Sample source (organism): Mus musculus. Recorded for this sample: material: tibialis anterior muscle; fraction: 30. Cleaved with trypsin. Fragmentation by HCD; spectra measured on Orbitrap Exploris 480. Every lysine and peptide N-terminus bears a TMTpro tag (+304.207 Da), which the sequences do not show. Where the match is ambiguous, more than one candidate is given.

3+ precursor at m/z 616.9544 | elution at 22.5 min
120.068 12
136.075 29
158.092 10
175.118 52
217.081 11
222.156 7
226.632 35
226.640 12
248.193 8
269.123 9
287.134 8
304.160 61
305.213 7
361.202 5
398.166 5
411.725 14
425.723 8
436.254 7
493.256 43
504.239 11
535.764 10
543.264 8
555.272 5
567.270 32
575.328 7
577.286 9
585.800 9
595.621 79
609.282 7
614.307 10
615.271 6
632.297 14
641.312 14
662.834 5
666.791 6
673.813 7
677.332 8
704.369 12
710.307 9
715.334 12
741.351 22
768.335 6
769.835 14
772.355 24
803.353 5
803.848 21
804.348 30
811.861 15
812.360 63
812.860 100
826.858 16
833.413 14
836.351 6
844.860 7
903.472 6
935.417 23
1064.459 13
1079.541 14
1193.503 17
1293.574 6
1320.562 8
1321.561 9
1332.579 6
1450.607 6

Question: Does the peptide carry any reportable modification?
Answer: Yes, the peptide carries oxidation on M7.

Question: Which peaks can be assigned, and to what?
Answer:
* 136.075 = imm(Y)
* 158.092 = y1-17
* 175.118 = y1
* 287.134 = y2-17
* 304.160 = y2
* 305.213 = whole tag
* 361.202 = b3^2+
* 425.723 = b4^2+
* 436.254 = b1
* 504.239 = y4
* 535.764 = b6^2+
* 575.328 = b2-17
* 595.621 = precursor-64^3+
* 609.282 = b7^2+
* 615.271 = y5-17
* 632.297 = y5
* 704.369 = b3-17
* 715.334 = y6-64
* 772.355 = y7-64
* 833.413 = b4-17
* 836.351 = y7
* 935.417 = y8-64
* 1064.459 = y9-64
* 1193.503 = y10-64

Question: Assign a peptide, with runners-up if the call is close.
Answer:
1. MREEYGM(ox)QAEER | firm, 99%